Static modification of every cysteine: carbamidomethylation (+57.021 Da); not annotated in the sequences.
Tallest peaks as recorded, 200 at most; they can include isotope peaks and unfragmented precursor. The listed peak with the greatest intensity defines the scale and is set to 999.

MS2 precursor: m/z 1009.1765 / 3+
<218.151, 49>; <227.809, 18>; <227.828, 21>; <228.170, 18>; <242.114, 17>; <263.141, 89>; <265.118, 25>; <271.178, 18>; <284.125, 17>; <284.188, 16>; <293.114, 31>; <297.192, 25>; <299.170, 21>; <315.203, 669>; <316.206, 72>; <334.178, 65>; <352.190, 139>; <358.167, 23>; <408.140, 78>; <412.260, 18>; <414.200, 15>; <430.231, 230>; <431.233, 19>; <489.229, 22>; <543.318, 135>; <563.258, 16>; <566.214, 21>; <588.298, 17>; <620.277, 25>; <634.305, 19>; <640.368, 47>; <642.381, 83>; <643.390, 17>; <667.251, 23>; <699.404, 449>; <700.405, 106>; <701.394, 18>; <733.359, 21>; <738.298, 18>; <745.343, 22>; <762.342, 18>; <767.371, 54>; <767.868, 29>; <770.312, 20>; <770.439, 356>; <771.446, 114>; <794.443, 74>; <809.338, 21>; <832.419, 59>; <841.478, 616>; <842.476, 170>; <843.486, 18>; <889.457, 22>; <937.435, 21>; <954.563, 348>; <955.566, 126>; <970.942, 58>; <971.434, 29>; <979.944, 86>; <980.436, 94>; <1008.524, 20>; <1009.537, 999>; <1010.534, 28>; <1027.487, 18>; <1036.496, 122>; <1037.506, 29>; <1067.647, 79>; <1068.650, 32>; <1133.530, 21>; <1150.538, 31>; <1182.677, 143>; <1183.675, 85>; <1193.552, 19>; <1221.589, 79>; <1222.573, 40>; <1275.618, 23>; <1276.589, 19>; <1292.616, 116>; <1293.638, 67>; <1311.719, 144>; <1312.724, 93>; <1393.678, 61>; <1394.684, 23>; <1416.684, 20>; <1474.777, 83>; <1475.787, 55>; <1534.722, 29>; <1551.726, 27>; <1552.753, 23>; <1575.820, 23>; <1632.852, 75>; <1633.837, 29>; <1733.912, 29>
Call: VKESSGPFGFNAATGTYEDLLAAGVIDPAK
Chance of being right: 99%
Mods: none | Precursor mass error: -0.1 ppm | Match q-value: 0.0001 | From protein: Chaperonin GroEL 2 (groEL2, Q1D2S1) | Organism: Myxococcus xanthus
Fragment ions: 315.203 y3 | 841.478 y9 | 699.404 y7 | 770.439 y8 | 954.563 y10 | 430.231 y4 | 842.476 y9 M+1 | 1311.719 y13 | 1182.677 y12 | 543.318 y5 | 955.566 y10 M+1 | 1036.496 b10 | 1292.616 b13 | 771.446 y8 M+1 | 700.405 y7 M+1 | 1312.724 y13 M+1 | 979.944 b19++ | 1183.675 y12 M+1 | 1474.777 y14 | 642.381 y6 | 1067.647 y11 | 1221.589 b12 | 408.140 int YED | 1632.852 y16 | 316.206 y3 M+1 | 334.178 b7-H2O++ | 1393.678 b14 | 832.419 b8 | 970.942 b19-H2O++ | 1475.787 y14 M+1 | 767.371 b16-H2O++ | 218.151 y2 | 1068.650 y11 M+1 | 293.114 int YE | 1150.538 b11 | 1534.722 b16-NH3 | 767.868 b16-H2O++ M+1 | 1733.912 y17 | 1037.506 b10 M+1 | 1551.726 b16 | 265.118 int TY | 297.192 y3-H2O | 1275.618 b13-NH3 | 1575.820 y15 | 1394.684 b14 M+1 | 299.170 int AAGV | 1133.530 b11-NH3 | 431.233 y4 M+1 | 1027.487 b20-H2O++ | 843.486 y9 M+2 | 228.170 b2 | 643.390 y6 M+1 | 284.125 int DPA | 588.298 b6 | 242.114 int SGP | 563.258 int PFGFN

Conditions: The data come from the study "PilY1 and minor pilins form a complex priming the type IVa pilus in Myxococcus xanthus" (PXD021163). Derived from Myxococcus xanthus DK 1622. The sample: strain: DK1622 derivative. Digestion enzyme: trypsin. Measured on Q Exactive.